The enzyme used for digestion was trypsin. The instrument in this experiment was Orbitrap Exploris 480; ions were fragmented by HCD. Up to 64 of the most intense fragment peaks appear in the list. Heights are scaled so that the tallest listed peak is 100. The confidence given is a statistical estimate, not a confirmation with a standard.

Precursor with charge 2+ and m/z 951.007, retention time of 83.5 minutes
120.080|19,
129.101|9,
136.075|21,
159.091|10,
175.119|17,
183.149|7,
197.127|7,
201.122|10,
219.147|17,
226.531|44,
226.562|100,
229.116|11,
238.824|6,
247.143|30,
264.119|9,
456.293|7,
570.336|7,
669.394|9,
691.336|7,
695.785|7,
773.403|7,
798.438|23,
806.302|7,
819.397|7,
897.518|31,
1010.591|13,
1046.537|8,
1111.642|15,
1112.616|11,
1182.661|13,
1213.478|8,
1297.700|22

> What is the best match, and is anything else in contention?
{"VFVEEDATLVEVNPLAR": "99%"}

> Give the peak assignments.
{"Imm-F": 120.080, "y1": 175.119, "internal VE-CO": 201.122, "a2": 219.147, "internal VE": 229.116, "b2": 247.143, "y4": 456.293, "y5": 570.336, "y6": 669.394, "y7": 798.438, "y8": 897.518, "y9": 1010.591, "y10": 1111.642, "y11": 1182.661, "y12": 1297.700}

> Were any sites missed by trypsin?
No.

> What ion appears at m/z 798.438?
The ion observed at m/z 798.438 is y7. It represents the last 7 residues (EVNPLAR), charge 1+.